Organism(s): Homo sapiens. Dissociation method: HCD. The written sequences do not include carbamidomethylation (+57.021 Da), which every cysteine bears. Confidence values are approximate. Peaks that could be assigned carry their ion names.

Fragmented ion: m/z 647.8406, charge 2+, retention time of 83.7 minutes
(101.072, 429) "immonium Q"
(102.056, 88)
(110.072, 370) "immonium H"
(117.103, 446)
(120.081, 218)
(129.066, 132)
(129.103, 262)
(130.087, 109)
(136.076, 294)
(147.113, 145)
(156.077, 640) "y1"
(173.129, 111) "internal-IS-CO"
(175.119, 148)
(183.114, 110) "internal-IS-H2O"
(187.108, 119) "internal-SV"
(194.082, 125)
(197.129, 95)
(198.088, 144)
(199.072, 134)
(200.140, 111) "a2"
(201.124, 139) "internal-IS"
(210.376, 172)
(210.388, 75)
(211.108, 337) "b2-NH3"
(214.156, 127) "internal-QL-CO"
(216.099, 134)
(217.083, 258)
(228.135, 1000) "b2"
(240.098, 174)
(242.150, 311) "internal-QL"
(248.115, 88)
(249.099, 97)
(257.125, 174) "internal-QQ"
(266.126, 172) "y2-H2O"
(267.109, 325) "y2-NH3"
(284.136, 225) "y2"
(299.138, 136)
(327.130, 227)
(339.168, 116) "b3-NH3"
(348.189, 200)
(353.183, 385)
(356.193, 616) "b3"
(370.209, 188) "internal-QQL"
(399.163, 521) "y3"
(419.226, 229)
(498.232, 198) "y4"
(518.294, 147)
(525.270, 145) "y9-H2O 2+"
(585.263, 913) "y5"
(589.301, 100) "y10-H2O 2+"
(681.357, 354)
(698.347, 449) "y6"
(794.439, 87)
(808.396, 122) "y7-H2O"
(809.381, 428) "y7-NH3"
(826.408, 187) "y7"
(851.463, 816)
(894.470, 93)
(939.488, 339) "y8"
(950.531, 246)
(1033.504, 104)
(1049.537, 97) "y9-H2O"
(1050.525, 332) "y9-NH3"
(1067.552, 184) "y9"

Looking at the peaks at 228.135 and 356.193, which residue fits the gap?
The observed gap, 128.058, agrees with the residue mass of glutamine (Q), 128.059.

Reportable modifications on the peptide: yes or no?
No, nothing to report.

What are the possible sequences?
- VQQLQISVDQH | near certain

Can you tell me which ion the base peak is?
Ion: b2. m/z: 228.135. Corresponds to the first 2 residues (VQ), charge 1+.

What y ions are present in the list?
y1, y2, y3, y4, y5, y6, y7, y8 and y9.

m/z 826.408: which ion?
mz=826.408; ion=y7; description=the last 7 residues (QISVDQH), charge 1+